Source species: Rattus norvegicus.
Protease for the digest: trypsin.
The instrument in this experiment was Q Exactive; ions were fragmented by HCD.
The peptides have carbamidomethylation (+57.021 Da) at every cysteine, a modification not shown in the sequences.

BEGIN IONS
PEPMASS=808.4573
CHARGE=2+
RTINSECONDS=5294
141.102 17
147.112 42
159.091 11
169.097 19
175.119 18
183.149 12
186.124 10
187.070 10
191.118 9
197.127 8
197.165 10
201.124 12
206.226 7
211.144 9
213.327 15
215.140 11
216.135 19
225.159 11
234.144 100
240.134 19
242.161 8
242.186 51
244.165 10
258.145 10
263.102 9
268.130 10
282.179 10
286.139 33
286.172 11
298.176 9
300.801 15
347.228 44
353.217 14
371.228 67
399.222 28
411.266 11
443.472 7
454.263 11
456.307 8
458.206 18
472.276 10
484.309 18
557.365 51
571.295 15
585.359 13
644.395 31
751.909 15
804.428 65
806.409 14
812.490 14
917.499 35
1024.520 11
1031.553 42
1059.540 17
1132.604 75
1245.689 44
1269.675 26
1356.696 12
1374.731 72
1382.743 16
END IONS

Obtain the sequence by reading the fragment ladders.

The neutral mass is 1614.900 Da for the 2+ precursor at m/z 808.4573.

The y ladder begins at 19.018 (water plus a proton) and is read from the C-terminus:
y1 147.112: +128.094 = K
y2 234.144: +87.032 = S
y3 347.228: +113.084 = L/I
y5 557.365: +210.137 = a gap, perhaps L/I + P
y6 644.395: +87.030 = S
y7 804.428: +160.033 = C(+57.02)
y8 917.499: +113.071 = L/I
y9 1031.553: +114.054 = N
y10 1132.604: +101.051 = T
y11 1245.689: +113.085 = L/I
y12 1374.731: +129.042 = E
Whole peptide (MH+) minus the last y ion: 241.18 = a gap, perhaps K + L/I

b ions: N-terminus first, starting mass one proton (1.007):
b2 242.186: +241.179 = a gap, perhaps K + L/I
b3 371.228: +129.042 = E
b4 484.309: +113.081 = L/I
b5 585.359: +101.050 = T
b7 812.490: +227.131 = a gap, perhaps A + R, or L/I + N, or Q + V
b9 1059.540: +247.050 = a gap, perhaps C(+57.02) + S
b11 1269.675: +210.135 = a gap, perhaps L/I + P
What is left from the last b ion to MH+ less water: 328.22 = a gap of unknown composition

The steps fix (241.179 Da)ELTNLCS(210.135 Da)LSK, where a mass stands for residues that they leave open. L = Leu or Ile.

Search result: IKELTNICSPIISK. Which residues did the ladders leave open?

IK weighs 241.179, for the gap of 241.179.
PI weighs 210.137, for the gap of 210.135.
The whole peptide comes to 1614.901 Da, against 1614.900 measured.

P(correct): 99%
Annotated peaks:
- 147.112: y1
- 183.149: int PI-CO
- 197.127: int LT-H2O
- 201.124: int IS
- 211.144: int PI
- 215.140: int LT
- 216.135: y2-H2O
- 225.159: b2-NH3
- 234.144: y2
- 240.134: int KE-H2O
- 242.186: b2
- 258.145: int KE
- 298.176: int SPI
- 347.228: y3
- 353.217: b3-H2O
- 371.228: b3
- 458.206: int ICSP
- 472.276: int KELT
- 484.309: b4
- 557.365: y5
- 585.359: b5
- 644.395: y6
- 751.909: y13++
- 804.428: y7
- 812.490: b7
- 917.499: y8
- 1031.553: y9
- 1059.540: b9
- 1132.604: y10
- 1245.689: y11
- 1269.675: b11
- 1356.696: y12-H2O
- 1374.731: y12